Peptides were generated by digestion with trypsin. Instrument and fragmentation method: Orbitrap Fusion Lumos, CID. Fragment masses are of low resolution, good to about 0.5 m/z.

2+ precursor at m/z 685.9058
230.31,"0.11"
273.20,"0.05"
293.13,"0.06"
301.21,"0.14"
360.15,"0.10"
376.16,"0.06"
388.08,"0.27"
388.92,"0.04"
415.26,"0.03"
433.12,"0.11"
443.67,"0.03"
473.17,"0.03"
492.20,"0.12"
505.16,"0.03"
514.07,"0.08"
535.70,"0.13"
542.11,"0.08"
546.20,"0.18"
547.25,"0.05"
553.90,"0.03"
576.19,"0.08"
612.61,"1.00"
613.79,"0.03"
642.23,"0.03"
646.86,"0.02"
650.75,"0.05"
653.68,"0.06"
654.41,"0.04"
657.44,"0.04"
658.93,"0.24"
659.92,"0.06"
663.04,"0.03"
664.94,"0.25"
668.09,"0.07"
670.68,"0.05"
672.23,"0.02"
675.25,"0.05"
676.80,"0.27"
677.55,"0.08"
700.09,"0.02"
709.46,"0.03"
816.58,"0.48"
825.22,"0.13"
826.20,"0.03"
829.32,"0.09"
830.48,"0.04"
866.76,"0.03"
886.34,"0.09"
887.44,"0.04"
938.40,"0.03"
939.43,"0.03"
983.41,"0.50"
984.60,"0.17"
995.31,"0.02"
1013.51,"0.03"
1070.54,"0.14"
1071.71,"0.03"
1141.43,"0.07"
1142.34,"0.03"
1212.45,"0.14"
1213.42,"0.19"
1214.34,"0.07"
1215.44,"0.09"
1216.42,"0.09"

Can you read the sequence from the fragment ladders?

Precursor m/z 685.9058 at 2+ works out to 1369.797 Da neutral mass.

The y series is read from the C-terminus and starts from water plus a proton (19.018):
y1 376.16: +357.14 = K(+229.16)
y2 433.12: +56.96 = G
y3 546.20: +113.08 = L/I
y4 675.25: +129.05 = E
y6 829.32: +154.07 = a gap consistent with G + P
y7 886.34: +57.02 = G
y8 983.41: +97.07 = P
y9 1070.54: +87.13 = S
Last y ion to whole peptide (MH+): 300.26 = A with the terminal +229.16

For the b series, read from the N-terminus and start from a proton (1.007):
b1 301.21: +300.20 = A with the terminal +229.16
b2 388.08: +86.87 = S
b4 542.11: +154.03 = a gap consistent with G + P
b 825.22: +283.11 = a gap consistent with P + W
b 938.40: +113.18 = L/I
b 995.31: +56.91 = G
From: last b ion; to: whole peptide (MH+ - H2O); difference: 357.48 = K(+229.16)

What the steps support is (+229.16)-ASPG<gap 154.07>ELGK(+229.16); they leave the rest open. Any L could be I.

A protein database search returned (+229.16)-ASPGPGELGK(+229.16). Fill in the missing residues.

154.07 = PG (calculated 154.074)
Total: 1369.797 Da calculated, 1369.797 Da from the precursor.

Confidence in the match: near certain, 99%
Peak assignments: 273.20 is a1; 301.21 is b1; 360.15 is a2; 376.16 is y1; 388.08 is b2; 388.92 is b2 13C; 433.12 is y2; 443.67 is y7++; 492.20 is y8++; 514.07 is a4; 535.70 is y9++; 542.11 is b4; 546.20 is y3; 547.25 is y3 13C; 675.25 is y4; 676.80 is parent-H2O++; 677.55 is parent-NH3++; 825.22 is b7; 826.20 is b7 13C; 829.32 is y6; 830.48 is y6 13C; 886.34 is y7; 887.44 is y7 13C; 938.40 is b8; 983.41 is y8; 984.60 is y8 13C; 995.31 is b9; 1070.54 is y9; 1071.71 is y9 13C